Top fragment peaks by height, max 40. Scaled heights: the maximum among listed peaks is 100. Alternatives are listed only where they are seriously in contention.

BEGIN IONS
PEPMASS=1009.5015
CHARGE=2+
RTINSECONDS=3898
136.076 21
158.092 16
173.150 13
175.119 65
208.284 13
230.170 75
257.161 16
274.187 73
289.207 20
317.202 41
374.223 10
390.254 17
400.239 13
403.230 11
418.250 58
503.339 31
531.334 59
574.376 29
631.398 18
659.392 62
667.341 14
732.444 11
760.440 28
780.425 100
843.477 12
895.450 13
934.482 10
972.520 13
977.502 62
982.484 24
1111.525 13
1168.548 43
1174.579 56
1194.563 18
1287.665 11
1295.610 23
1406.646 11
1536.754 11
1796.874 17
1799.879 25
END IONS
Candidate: (+229.16)-STLQTM(+15.99)ESDIYTEVR
P(correct): 99%
Intensity explained: 85%; Bond coverage: 13 of 14; Source protein: Cytoskeleton-associated protein 4 (CKAP4, Q07065); Location: 312-326; Organism: Homo sapiens; Order taken from the database: Y11-T12
Fragment annotation: y6+ at 780.425 | whole tag at 230.170 | y2+ at 274.187 | y1+ at 175.119 | precursor-CH4SO++ at 977.502 | b4+ at 659.392 | b3+ at 531.334 | b2+ at 418.250 | b9-CH4SO+ at 1174.579 | b1+ at 317.202 | a3+ at 503.339 | b5+ at 760.440 | y8+ at 982.484 | y11-CH4SO+ at 1295.610 | Y immonium at 136.076 | a1+ at 289.207 | a4+ at 631.398 | y10-CH4SO+ at 1194.563 | a2+ at 390.254 | y1-NH3+ at 158.092 | y2-NH3+ at 257.161 | y5+ at 667.341 | b2-H2O+ at 400.239 | b7-CH4SO+ at 972.520 | y9+ at 1111.525 | y7+ at 895.450 | b6-CH4SO+ at 843.477 | a5+ at 732.444 | b10-CH4SO+ at 1287.665 | y3+ at 403.230 | y13-CH4SO+ at 1536.754

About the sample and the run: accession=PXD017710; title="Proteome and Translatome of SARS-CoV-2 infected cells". Taxon: Homo sapiens. Experimental condition: run type: fraction series; material: cells; fraction: 2. The peptides come from proteins digested with trypsin. Mass spectrometer: Q Exactive HF. Fragmentation method: HCD.